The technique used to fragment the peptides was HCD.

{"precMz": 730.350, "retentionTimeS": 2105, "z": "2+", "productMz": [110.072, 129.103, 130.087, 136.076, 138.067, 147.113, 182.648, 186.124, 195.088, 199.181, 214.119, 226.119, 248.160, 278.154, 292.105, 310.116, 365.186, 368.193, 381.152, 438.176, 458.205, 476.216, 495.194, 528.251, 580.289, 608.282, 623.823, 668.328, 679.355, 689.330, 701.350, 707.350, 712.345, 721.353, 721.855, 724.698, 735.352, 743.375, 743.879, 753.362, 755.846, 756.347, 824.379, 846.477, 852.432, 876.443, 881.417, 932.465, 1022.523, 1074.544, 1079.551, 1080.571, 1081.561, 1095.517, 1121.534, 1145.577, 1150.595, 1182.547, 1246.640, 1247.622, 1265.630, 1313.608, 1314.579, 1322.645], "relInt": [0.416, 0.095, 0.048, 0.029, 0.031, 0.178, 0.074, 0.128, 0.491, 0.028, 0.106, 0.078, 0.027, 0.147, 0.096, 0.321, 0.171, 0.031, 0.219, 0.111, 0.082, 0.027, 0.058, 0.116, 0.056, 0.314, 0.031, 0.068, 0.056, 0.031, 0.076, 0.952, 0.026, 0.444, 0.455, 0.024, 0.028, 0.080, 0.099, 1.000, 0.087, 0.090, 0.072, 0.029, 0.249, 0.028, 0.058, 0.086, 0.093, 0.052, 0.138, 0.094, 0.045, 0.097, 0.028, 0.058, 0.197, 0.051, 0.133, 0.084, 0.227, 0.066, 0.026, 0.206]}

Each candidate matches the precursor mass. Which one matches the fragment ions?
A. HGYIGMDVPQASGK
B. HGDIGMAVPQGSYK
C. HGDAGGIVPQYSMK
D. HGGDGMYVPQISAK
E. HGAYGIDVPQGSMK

C - HGDAGGIVPQYSMK. Ion types: b and y; matched: 7 for A, 7 for B, 21 for C, 5 for D and 9 for E.

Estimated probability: 90%
Peak annotations:
| m/z | ion |
|---|---|
| 147.113 | y1 +K |
| 278.154 | y2 +M |
| 365.186 | y3 +S |
| 528.251 | y4 +Y |
| 753.362 | y6 +PQ |
| 852.432 | y7 +V |
| 1079.551 | y10 +GGI |
| 1150.595 | y11 +A |
| 1265.630 | y12 +D |
| 1322.645 | y13 +G |
| 195.088 | b2 +HG |
| 310.116 | b3 +D |
| 381.152 | b4 +A |
| 438.176 | b5 +G |
| 495.194 | b6 +G |
| 608.282 | b7 +I |
| 707.350 | b8 +V |
| 932.465 | b10 +PQ |
| 1095.517 | b11 +Y |
| 1182.547 | b12 +S |
| 1313.608 | b13 +M |
| 129.103 | y1-H2O |
| 130.087 | y1-NH3 |
| 735.352 | y6-H2O |
| 1247.622 | y12-H2O |
| 292.105 | b3-H2O |
| 580.289 | a7 |
| 679.355 | a8 |
| 721.353 | parent-H2O++ |
| 226.119 | int. PQ |
| 476.216 | int. PQYS |
| 110.072 | immonium H |
| 136.076 | immonium Y |
| 721.855 | parent-H2O++ isotope |